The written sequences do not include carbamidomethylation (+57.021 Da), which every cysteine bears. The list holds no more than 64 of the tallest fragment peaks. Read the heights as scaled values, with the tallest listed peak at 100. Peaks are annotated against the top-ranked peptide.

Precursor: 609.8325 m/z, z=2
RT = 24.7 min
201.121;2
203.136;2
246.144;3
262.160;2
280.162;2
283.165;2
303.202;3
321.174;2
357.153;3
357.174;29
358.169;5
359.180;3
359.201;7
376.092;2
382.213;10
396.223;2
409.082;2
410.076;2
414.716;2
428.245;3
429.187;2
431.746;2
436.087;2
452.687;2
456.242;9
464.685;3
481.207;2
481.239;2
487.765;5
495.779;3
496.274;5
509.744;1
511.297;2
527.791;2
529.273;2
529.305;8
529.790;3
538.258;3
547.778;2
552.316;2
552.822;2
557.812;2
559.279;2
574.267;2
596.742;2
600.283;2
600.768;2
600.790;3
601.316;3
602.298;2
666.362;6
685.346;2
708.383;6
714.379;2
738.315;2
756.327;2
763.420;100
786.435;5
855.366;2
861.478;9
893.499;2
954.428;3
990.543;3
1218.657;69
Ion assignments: 359.201 = y3, 529.305 = y5, 666.362 = y6, 763.420 = y7, 382.213 = y7^2+, 431.746 = y8^2+, 990.543 = y9, 495.779 = y9^2+, 552.316 = y10^2+, 357.174 = b3, 456.242 = b4, 511.297 = y5-H2O, 201.121 = a2, 428.245 = a4, 601.316 = precursor-NH3^2+, 1218.657 = precursor, 552.822 = y10^2+ 13C
Possible identities: {"DLQVPHAVSPR": "99%"}
Modifications: none | Elemental formula: C53H87N17O16 | Precursor error: -1.0 ppm | Matched intensity: 69% | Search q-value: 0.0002 | Observed mass: 1217.650 Da | Residues the ladder does not order: A7-V8, S9-R11

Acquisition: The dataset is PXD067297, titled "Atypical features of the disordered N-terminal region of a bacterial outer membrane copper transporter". The sample was sourced from Caulobacter vibrioides NA1000. Experimental condition: strain: NA1000; medium: PYE. Enzymatic digestion was performed using trypsin. Spectra from timsTOF Pro.